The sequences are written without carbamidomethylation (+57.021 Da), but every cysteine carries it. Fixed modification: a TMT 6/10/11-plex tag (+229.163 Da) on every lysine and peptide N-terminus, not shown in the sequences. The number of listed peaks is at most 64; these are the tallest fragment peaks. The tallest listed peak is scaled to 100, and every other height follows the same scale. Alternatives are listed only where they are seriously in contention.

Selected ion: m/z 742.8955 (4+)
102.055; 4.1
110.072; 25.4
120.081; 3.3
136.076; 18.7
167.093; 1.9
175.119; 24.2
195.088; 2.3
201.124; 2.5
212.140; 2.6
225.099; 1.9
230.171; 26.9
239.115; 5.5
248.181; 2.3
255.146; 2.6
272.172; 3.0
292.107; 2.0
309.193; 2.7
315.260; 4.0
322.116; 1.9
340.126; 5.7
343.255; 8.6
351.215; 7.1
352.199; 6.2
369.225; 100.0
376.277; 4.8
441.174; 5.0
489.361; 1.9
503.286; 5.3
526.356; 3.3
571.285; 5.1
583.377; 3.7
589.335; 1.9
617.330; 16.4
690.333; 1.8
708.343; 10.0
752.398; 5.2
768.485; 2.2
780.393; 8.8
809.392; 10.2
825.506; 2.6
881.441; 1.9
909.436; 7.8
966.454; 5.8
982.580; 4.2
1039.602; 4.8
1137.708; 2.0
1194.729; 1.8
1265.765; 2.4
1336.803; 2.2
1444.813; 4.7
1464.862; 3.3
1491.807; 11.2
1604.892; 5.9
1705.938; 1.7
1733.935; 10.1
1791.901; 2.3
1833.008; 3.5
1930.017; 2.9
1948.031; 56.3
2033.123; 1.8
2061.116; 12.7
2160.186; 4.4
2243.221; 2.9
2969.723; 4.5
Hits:
1. ICNYEGPAKIEVDLVTHSDPPR, probability 0.99
Chemical formula: C125[13C]8H212N32[15N]2O40S | Monoisotopic mass: 2967.5530 Da | Mass error: -0.0 ppm | Bonds covered: 18 of 21 | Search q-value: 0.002 | Protein: Nuclear factor NF-kappa-B p100 subunit (NFKB2, Q00653) | Residues: 82-103 | Order not fixed by the main ion series: P7-K9, S18-D19
Interpreted peaks: y1 (175.119), y2 (272.172), y3 (369.225), y5 (571.285), y6 (708.343), y7 (809.392), b1 (343.255), b2 (503.286), b3 (617.330), b4 (780.393), b5 (909.436), b6 (966.454), b9 (1491.807), b10 (1604.892), b11 (1733.935), b12 (1833.008), b13 (1948.031), b14 (2061.116), b15 (2160.186), y2-NH3 (255.146), y3-H2O (351.215), y3-NH3 (352.199), y6-H2O (690.333), b13-H2O (1930.017), b16-H2O (2243.221), a1 (315.260), a3 (589.335), a4 (752.398), a5 (881.441), a11 (1705.938), a14 (2033.123), internal-VT (201.124), internal-HS (225.099), internal-TH (239.115), internal-HSD-H2O (322.116), internal-HSD (340.126), internal-THSD (441.174), internal-PAK (526.356), internal-GPAK (583.377), internal-PAKIE (768.485), imm(E) (102.055), imm(H) (110.072), imm(Y) (136.076), cleaved tag (230.171)

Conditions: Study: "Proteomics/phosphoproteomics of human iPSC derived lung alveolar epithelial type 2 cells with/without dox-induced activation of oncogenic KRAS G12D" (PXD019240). Species: Homo sapiens. Sample conditions: strain: iPSC line with NKX2-1 GFP and SFTPC tdTomato reporters; material: iPSC-derived alveolar epithelial type 2 cells; genotype: doxycycline-inducible KRAS G12D in AAVS1; extract: whole proteome; tmt mix: doxycycline vs vehicle. The proteins underwent trypsin digestion. MS/MS acquired on Q Exactive HF-X. Fragment m/z values are singly charged equivalents where a charge could be assigned, and as recorded otherwise.